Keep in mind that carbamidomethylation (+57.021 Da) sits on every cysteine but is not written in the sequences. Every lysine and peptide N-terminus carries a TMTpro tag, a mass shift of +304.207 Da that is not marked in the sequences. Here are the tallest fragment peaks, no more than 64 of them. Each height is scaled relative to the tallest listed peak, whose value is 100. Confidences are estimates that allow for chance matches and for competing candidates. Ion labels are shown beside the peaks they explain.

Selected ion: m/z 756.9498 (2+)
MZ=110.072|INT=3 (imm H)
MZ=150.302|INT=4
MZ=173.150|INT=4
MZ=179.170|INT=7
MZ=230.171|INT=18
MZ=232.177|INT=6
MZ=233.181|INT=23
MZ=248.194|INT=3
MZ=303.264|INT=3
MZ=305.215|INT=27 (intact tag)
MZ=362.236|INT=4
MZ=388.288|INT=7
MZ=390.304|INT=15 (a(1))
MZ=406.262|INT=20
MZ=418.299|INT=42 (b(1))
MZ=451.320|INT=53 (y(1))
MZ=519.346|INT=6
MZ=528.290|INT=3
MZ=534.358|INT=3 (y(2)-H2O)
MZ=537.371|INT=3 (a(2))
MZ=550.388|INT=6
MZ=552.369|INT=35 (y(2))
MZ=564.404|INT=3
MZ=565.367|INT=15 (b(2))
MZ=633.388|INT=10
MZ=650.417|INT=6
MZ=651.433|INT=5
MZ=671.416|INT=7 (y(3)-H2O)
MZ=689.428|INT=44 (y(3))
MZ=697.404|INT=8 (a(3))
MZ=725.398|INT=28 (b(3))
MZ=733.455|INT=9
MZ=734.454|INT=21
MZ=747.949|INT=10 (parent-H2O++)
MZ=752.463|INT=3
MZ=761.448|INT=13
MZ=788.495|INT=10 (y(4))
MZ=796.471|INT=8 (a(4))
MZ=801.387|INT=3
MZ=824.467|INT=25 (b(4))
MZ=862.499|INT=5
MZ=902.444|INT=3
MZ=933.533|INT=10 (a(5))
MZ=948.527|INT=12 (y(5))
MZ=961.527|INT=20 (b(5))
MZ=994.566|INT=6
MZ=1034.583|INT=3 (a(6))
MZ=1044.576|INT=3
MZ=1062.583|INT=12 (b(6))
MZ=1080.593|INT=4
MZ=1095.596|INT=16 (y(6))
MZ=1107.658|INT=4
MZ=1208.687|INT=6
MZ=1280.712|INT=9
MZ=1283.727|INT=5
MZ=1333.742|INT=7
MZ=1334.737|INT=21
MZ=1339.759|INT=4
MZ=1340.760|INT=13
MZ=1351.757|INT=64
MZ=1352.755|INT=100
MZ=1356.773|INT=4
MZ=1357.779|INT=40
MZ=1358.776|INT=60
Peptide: LFCVHTK
Reliability: 0.99
Lower-ranked matches: n/a
PTMs: only the fixed ones
Molecular formula: C57[13C]14H115N13[15N]4O16S
Precursor error: +4.7 ppm
Cleavages seen: 6 of 6
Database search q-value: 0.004
Taxon: Homo sapiens

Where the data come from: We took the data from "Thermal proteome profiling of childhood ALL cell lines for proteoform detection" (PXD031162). The specimen is from Homo sapiens. Sample details: material: cells; health: childhood B cell precursor acute lymphoblastic leukemia; extract: soluble protein after heat treatment; fraction: 57. The protease used was trypsin. Note that the data were acquired on Q Exactive HF with HCD fragmentation.